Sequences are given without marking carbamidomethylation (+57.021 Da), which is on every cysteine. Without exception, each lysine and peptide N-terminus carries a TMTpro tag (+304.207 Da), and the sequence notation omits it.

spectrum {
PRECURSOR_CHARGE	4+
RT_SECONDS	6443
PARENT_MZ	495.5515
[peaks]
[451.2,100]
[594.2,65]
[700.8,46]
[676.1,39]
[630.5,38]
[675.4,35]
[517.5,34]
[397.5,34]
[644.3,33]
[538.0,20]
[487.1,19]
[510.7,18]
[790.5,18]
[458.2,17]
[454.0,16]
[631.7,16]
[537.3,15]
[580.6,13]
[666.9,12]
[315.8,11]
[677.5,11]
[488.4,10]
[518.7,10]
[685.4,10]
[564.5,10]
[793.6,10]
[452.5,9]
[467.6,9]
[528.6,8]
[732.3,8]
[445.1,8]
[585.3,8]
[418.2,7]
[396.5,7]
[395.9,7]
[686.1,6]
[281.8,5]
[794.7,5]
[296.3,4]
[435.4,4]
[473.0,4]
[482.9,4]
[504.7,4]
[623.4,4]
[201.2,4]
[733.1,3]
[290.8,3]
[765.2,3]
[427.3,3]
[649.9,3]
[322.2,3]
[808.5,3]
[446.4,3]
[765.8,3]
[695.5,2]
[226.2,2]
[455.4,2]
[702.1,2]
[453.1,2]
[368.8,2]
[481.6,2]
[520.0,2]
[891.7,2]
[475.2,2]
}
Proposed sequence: LVLYLEHNLEK, 0.99
Modifications: only the fixed ones
Chemical formula: C80[13C]14H153N17[15N]4O24
Monoisotopic mass: 1978.1748 Da
Intensity explained: 63%
Cleavages seen: 8 of 10
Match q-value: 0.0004
Protein: Prosaposin (Psap, Q61207)
Position in protein: 448-458
Peak assignments: 315.8 y5³⁺ or b3²⁺, 397.5 b4²⁺, 451.2 y1, 454.0 b5²⁺, 473.0 y5²⁺, 488.4 y9³⁺, 517.5 b2, 528.6 y6-H2O²⁺, 537.3 y6²⁺, 580.6 y2, 594.2 y7²⁺, 630.5 b3, 631.7 b3 13C, 644.3 b8²⁺, 675.4 y8²⁺, 700.8 b9²⁺, 732.3 y9²⁺, 765.2 b10²⁺, 790.5 y4-NH3, 793.6 b4, 794.7 b4 13C

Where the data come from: The material is from Mus musculus. Recorded for this sample: material: retina; mixed conditions: nine mouse strains at 4, 12 and 18 months, both sexes, plus pooled carrier channel. enzyme=trypsin. Instrument: Orbitrap Eclipse; fragmentation: CID. Fragment m/z values are accurate only to about 0.5.